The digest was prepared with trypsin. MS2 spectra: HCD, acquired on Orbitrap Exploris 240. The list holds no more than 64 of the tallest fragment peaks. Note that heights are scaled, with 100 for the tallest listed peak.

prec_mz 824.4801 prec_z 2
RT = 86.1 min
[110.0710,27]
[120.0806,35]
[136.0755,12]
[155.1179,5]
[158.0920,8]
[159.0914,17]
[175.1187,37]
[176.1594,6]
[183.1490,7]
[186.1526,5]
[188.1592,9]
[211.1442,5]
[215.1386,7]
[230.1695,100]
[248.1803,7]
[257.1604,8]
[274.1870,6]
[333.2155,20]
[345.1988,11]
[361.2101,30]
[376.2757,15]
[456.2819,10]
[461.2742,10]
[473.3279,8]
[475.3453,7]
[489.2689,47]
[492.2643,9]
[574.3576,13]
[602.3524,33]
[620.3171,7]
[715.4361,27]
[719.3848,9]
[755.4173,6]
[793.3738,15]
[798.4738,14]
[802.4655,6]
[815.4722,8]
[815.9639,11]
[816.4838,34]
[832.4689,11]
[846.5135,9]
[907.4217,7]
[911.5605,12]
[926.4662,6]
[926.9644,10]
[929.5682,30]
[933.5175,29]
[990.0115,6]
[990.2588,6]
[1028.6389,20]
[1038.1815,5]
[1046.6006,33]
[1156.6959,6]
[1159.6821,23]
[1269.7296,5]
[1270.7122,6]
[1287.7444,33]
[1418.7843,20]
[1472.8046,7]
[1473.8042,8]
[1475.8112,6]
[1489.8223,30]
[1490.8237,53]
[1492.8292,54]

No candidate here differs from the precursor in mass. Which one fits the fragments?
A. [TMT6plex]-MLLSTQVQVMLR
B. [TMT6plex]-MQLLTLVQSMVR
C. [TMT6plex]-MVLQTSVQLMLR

B

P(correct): 99%
Fragment matches:
| m/z | ion |
|---|---|
| 230.1695 | whole tag |
| 489.2689 | b2 |
| 175.1187 | y1 |
| 816.4838 | b5 |
| 1287.7444 | y11 |
| 1046.6006 | y9 |
| 602.3524 | b3 |
| 361.2101 | b1 |
| 929.5682 | b6 |
| 933.5175 | y8 |
| 715.4361 | b4 |
| 1159.6821 | y10 |
| 333.2155 | a1 |
| 1028.6389 | b7 |
| 798.4738 | b5-H2O |
| 574.3576 | a3 |
| 911.5605 | b6-H2O |
| 832.4689 | y7 |
| 815.9639 | p-NH3++ |
| 456.2819 | internal QLLT |
| 461.2742 | a2 |
| 719.3848 | y6 |
| 492.2643 | y4 |
| 257.1604 | y2-NH3 |
| 158.0920 | y1-NH3 |
| 815.4722 | p-H2O++ |
| 215.1386 | internal LT |
| 620.3171 | y5 |
| 274.1870 | y2 |
| 1270.7122 | y11-NH3 |
| 1156.6959 | b8 |
| 1269.7296 | y11-H2O |